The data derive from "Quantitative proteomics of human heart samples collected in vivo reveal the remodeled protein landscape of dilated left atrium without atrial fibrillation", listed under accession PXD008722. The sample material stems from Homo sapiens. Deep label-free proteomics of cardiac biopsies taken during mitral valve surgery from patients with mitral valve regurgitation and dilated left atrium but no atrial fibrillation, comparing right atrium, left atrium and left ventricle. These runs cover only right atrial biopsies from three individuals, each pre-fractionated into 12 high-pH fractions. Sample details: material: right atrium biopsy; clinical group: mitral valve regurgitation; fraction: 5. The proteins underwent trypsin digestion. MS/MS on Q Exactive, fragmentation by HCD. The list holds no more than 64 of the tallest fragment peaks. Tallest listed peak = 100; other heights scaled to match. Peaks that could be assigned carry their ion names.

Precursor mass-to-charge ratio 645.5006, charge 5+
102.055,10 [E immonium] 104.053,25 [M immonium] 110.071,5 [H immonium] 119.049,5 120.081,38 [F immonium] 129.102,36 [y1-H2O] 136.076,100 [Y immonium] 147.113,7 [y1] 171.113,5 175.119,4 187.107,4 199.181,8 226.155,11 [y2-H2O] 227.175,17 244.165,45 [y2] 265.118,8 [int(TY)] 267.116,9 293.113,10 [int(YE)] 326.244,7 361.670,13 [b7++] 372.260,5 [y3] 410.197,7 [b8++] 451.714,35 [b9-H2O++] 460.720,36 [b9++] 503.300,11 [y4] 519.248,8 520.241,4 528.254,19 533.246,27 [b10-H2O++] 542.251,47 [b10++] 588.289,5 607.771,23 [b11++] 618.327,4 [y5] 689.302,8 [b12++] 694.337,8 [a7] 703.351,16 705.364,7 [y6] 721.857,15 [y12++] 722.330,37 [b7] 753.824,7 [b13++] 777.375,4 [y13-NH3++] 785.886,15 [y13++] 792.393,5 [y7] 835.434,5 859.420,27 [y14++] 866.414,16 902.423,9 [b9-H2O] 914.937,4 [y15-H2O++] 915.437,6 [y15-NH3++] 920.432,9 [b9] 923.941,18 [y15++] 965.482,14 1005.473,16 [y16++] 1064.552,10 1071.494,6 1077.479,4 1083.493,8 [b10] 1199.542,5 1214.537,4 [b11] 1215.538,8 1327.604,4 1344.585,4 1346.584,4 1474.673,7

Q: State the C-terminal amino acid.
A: Lysine, K.

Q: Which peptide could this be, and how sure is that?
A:
* NHRDAGAPTYMYEFQYRPSFSSDMKPK - 99%

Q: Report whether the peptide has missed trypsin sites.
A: 1 missed, following R3.

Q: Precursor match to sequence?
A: That is an error of +0.5 ppm, since the calculated m/z is 645.5003.